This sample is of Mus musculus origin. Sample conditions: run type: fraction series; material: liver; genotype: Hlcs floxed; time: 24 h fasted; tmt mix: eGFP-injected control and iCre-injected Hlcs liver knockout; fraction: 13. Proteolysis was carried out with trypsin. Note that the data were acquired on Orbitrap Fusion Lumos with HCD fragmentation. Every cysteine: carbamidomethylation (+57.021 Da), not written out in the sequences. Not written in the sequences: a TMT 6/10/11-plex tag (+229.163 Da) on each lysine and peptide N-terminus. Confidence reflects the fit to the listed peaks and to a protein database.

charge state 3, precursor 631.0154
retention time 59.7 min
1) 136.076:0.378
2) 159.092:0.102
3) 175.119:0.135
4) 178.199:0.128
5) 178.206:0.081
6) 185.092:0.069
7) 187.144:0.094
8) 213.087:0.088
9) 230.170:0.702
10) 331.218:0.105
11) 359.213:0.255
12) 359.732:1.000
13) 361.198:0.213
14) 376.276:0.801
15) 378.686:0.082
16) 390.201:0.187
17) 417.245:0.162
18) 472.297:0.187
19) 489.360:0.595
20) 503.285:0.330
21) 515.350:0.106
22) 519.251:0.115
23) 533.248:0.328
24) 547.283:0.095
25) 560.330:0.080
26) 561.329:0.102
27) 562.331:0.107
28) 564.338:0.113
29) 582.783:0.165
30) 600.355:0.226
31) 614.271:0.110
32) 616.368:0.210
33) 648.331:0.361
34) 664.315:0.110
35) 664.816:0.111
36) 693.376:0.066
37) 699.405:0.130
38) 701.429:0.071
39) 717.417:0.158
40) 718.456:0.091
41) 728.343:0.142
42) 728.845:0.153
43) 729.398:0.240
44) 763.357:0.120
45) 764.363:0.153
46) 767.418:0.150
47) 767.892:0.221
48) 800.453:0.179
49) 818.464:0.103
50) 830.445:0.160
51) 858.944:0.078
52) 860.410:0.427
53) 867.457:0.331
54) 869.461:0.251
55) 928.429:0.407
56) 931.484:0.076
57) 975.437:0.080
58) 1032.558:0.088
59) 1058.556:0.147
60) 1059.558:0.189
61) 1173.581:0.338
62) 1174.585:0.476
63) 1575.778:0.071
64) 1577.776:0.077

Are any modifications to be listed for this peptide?
No modifications to list.

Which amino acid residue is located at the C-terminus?
It is lysine (K).

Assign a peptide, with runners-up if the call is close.
1. ELQETLDDWRK, 99%

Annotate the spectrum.
359.732 y3²⁺, 376.276 y1, 230.170 cleaved tag, 1174.585 b8 M+1, 1173.581 b8, 359.213 b1, 729.398 b4, 600.355 b3, 1059.558 b7 M+1, 472.297 b2, 417.245 y4²⁺, 830.445 b5, 1058.556 b7, 515.350 y2-NH3, 331.218 a1, 159.092 imm W, 718.456 y3, 931.484 y5-NH3, 701.429 y3-NH3

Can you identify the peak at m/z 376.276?
Ion: y1. m/z: 376.276. Corresponds to the last residue (K), charge 1+.

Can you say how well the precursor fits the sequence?
That is an error of -0.5 ppm, since the calculated m/z is 631.0157.

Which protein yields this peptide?
Ubiquitin-like modifier-activating enzyme 7 (Uba7, Q9DBK7), residues 754 to 764; number of other genes with the same peptide: 1.

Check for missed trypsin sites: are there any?
1 (after R10).